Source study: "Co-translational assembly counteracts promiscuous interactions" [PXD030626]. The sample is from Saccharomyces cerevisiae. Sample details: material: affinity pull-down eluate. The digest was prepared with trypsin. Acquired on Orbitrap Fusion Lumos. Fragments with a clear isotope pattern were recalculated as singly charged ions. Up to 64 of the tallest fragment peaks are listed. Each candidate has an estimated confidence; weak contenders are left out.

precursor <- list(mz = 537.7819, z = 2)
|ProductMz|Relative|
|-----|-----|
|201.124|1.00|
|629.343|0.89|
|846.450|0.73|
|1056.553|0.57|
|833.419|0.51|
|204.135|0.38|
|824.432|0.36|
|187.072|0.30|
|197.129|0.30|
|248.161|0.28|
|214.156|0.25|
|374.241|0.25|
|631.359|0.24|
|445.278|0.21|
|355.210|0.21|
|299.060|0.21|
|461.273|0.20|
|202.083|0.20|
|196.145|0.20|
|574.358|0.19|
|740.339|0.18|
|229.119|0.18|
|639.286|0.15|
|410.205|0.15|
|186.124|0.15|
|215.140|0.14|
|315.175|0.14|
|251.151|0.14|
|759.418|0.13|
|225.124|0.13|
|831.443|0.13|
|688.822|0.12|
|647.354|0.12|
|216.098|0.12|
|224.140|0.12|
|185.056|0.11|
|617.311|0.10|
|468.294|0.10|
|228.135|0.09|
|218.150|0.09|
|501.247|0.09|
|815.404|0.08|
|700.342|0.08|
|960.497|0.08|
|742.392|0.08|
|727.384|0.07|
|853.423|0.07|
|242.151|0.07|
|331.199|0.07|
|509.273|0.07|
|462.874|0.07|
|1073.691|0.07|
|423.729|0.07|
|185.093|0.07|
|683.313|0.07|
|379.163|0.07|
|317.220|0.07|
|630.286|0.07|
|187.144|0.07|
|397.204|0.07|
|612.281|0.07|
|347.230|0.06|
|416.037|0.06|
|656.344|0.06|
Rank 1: DISQYIHAK
P(correct): 0.99
Chemical formula: C48H75N13O15; Theoretical neutral mass: 1073.5506 Da; Intensity explained: 25%; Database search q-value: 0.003; Taxon: Saccharomyces cerevisiae
Fragment ions: y2 (218.150), y3 (355.210), y4 (468.294), y5 (631.359), y6 (759.418), y7 (846.450), y7^2 (423.729), b2 (229.119), y6-NH3 (742.392), a2 (201.124), internal SQY (379.163)